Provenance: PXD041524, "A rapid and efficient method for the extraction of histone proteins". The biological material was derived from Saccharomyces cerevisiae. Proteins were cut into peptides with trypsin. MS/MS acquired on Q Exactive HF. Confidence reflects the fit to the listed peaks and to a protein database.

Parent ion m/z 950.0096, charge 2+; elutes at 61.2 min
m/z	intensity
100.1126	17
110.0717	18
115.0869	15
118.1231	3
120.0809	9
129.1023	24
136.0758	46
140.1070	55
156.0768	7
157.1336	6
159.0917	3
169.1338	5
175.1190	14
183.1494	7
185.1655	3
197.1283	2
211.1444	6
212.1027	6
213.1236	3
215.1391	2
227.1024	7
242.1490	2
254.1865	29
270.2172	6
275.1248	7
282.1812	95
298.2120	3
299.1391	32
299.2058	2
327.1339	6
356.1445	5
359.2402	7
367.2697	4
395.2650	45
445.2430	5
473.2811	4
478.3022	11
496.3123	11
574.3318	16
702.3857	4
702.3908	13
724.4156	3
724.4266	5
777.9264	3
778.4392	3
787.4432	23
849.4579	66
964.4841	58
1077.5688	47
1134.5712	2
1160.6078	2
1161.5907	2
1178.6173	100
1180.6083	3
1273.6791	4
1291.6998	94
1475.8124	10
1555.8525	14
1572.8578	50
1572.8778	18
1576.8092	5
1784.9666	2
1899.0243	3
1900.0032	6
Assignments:
immonium F: 120.0809
immonium Y: 136.0758
y1: 175.1190
LT-H2O internal: 197.1283
LT internal: 215.1391
PK(prop)-CO internal: 254.1865
K(prop)L-CO internal: 270.2172
PK(prop) internal: 282.1812
K(prop)L internal: 298.2120
a2: 299.1391
b2: 327.1339
y2: 359.2402
PK(prop)L internal: 395.2650
YPK(prop) internal: 445.2430
y3: 473.2811
PK(prop)LT internal: 496.3123
y4: 574.3318
y5: 702.3908
PK(prop)LTLD internal: 724.4266
y6: 849.4579
y7: 964.4841
y8: 1077.5688
y9-H2O: 1160.6078
y9-NH3: 1161.5907
y9: 1178.6173
y10-H2O: 1273.6791
y10: 1291.6998
y11: 1475.8124
y12-NH3: 1555.8525
y12: 1572.8778
Best candidate: YYPK(prop)LTLDFQTNK(prop)R
Confidence: 90%
Theoretical neutral mass: 1897.9938 Da | Intensity explained: 70% | Neutral mass: 1898.005 Da